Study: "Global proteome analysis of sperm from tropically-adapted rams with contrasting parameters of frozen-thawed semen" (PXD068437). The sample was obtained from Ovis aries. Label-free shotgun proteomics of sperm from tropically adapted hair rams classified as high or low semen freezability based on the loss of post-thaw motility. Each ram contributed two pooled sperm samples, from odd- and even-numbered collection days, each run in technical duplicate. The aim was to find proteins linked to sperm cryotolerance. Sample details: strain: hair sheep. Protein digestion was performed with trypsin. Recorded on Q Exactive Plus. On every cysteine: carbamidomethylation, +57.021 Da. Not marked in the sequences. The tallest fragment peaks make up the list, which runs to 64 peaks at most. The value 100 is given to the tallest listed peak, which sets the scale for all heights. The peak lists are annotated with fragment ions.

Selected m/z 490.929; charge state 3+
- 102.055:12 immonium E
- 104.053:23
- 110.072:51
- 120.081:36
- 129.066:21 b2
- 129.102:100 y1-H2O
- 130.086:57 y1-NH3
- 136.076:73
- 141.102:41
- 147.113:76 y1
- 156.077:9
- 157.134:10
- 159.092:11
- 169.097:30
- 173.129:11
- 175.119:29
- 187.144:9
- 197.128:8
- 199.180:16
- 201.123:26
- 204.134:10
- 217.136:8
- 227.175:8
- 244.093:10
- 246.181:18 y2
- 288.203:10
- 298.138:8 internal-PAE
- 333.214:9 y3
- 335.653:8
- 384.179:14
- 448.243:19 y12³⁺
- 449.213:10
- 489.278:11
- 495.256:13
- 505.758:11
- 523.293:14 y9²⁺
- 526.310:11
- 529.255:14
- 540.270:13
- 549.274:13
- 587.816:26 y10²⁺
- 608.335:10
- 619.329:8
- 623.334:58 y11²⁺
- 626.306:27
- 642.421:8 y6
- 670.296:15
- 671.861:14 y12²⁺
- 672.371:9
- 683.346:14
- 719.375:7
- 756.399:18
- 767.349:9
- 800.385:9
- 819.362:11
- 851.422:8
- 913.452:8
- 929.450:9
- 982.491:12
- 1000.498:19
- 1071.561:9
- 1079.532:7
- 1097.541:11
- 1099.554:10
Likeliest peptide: GAPAESCRPVLSVK 99%
Modifications: only the fixed ones
Theoretical neutral mass: 1469.7660 Da
Matched intensity: 36%
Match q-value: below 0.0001
Organism: Ovis aries
Neutral mass: 1469.765 Da
Order taken from the database: G1-A2, S6-R8, P9-L11